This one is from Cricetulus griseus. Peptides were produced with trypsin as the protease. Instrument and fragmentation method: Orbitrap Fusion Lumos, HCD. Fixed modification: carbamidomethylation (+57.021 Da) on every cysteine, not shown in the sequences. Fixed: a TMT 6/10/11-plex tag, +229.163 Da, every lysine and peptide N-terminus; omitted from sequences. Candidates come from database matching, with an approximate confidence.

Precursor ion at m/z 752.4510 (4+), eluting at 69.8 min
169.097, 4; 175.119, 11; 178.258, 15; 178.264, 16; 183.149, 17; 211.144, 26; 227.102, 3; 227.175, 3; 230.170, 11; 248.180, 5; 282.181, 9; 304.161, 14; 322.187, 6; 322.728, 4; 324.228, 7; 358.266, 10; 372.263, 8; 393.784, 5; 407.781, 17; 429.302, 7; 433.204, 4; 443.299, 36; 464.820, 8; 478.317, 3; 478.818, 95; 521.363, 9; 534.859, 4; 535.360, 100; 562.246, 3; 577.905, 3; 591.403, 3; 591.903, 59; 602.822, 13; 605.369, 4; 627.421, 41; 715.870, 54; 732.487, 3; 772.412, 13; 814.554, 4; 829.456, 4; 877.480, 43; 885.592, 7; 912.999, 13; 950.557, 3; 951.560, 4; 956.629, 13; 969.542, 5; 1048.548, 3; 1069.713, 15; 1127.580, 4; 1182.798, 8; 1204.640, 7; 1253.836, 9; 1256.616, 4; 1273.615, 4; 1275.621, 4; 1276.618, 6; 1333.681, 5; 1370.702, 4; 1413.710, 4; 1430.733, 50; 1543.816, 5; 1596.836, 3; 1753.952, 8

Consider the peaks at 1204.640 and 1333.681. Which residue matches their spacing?
The peaks are 129.041 apart, matching glutamate (E) with residue mass 129.043.

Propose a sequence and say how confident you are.
- KGVAAALLAPLLPEGVKEEEER, probability 0.99

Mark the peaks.
169.097 (internal AP), 175.119 (y1), 183.149 (internal PL-CO), 211.144 (internal PL), 227.102 (internal PE), 227.175 (internal LL), 230.170 (tag ion), 282.181 (internal LAP), 304.161 (y2), 322.728 (b2++), 324.228 (internal PLL), 372.263 (b3++), 407.781 (b4++), 433.204 (y3), 443.299 (b5++), 478.818 (b6++), 535.360 (b7++), 562.246 (y4), 591.903 (b8++), 602.822 (y8++), 627.421 (b9++), 715.870 (y10++), 732.487 (b11++), 772.412 (y11++), 814.554 (b4), 877.480 (y13++), 885.592 (b5), 912.999 (y14++), 956.629 (b6), 969.542 (y15++), 1048.548 (y6), 1069.713 (b7), 1182.798 (b8), 1204.640 (y8), 1253.836 (b9), 1333.681 (y9), 1413.710 (y10-NH3), 1430.733 (y10), 1543.816 (y11), 1753.952 (y13)

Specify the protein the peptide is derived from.
Formin-binding protein 4 (A0A8C2N581), residues 367 to 388 (not unique: other genes encoding it, 2).